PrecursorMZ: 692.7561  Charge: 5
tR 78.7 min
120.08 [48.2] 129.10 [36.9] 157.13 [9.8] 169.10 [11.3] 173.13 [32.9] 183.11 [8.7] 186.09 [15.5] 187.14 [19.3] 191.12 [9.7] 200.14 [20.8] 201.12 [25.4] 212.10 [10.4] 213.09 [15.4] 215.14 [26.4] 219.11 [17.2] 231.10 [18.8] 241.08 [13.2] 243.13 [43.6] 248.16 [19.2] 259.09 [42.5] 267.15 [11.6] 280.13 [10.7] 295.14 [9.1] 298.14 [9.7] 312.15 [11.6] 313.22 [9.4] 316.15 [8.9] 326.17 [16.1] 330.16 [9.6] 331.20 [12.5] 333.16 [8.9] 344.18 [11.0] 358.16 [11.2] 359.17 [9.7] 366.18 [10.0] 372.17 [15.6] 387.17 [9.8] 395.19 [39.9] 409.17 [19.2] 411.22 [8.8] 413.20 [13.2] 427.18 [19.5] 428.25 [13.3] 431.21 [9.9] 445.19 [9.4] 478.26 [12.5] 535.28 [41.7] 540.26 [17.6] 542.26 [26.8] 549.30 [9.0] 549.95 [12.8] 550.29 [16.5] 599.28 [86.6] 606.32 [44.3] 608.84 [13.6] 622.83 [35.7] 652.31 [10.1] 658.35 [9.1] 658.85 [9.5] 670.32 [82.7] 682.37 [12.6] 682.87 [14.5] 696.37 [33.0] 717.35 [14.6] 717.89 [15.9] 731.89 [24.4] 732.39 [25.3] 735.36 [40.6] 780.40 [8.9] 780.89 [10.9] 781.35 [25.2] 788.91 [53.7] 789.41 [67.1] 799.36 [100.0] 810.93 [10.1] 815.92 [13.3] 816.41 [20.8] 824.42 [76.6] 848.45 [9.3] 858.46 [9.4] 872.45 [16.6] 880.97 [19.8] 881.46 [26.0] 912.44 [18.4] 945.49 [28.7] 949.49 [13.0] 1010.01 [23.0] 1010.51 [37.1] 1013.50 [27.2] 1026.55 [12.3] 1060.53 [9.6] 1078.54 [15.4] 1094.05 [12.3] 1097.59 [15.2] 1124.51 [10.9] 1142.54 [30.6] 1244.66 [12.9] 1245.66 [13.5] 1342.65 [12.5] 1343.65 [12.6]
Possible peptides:
#1 AKLDNNKELAFFANALEEVSIETIEAGFM[Oxidation]TK	99%
Modified residues: oxidation on M29 | Monoisotopic mass: 3458.7279 Da | Mass error: +4.7 ppm | Matched intensity: 88% | Bonds covered: 23 of 30 | Observed mass: 3458.744 Da
Matched peaks: 120.08 Imm-F | 129.10 y1-H2O | 173.13 internal-SI-CO | 183.11 b2-NH3 | 186.09 internal-AN | 187.14 internal-TI-CO | 191.12 internal-AF-CO | 200.14 b2 | 201.12 internal-SI | 213.09 internal-ET-H2O | 215.14 internal-TI | 219.11 internal-AF | 231.10 internal-ET | 241.08 internal-EE-H2O | 243.13 internal-EL | 248.16 y2 | 259.09 internal-EE | 267.15 internal-FF-CO | 295.14 internal-FF | 298.14 internal-EVS-H2O | 312.15 internal-SIE-H2O | 313.22 b3 | 316.15 internal-EVS | 326.17 internal-IET-H2O | 330.16 internal-SIE | 331.20 y3-CH4SO | 333.16 internal-FAN | 344.18 internal-IET | 358.16 internal-EEV | 366.18 internal-AFF | 372.17 internal-LEE | 395.19 y3 | 411.22 b4-NH3 | 428.25 b4 | 431.21 internal-SIET | 445.19 internal-EEVS | 478.26 y4-CH4SO | 535.28 y5-CH4SO | 542.26 y4 | 549.30 b10 2+ | 549.95 b15 3+ | 550.29 b15 3+ iso1 | 599.28 y5 | 606.32 y6-CH4SO | 622.83 b11 2+ | 652.31 y6-H2O | 670.32 y6 | 696.37 b12 2+ | 731.89 b13 2+ | 732.39 b13 2+ iso1 | 735.36 y7-CH4SO | 780.40 b14-NH3 2+ | 780.89 b14-NH3 2+ iso1 | 781.35 y7-H2O | 788.91 b14 2+ | 789.41 b14 2+ iso1 | 799.36 y7 | 815.92 b15-NH3 2+ | 816.41 b22 3+ | 824.42 b15 2+ | 848.45 y8-CH4SO | 872.45 b16-NH3 2+ | 880.97 b16 2+ | 881.46 b16 2+ iso1 | 912.44 y8 | 945.49 b17 2+ | 949.49 y9-CH4SO | 1010.01 b18 2+ | 1010.51 b18 2+ iso1 | 1013.50 y9 | 1026.55 b9 | 1078.54 y10-CH4SO | 1094.05 b20-H2O 2+ | 1097.59 b10 | 1142.54 y10 | 1244.66 b11 | 1245.66 b11 iso1 | 1342.65 y12 | 1343.65 y12 iso1

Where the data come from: Material from Homo sapiens was analysed. Experimental condition: clinical group: histologically normal; time: fetal; material: testis; extract: basic reversed-phase peptide fractionation; method: basic reversed-phase fractionation, LTQ Orbitrap Elite; fraction: 21. Enzyme used for proteolysis: trypsin. The method of fragmentation was HCD.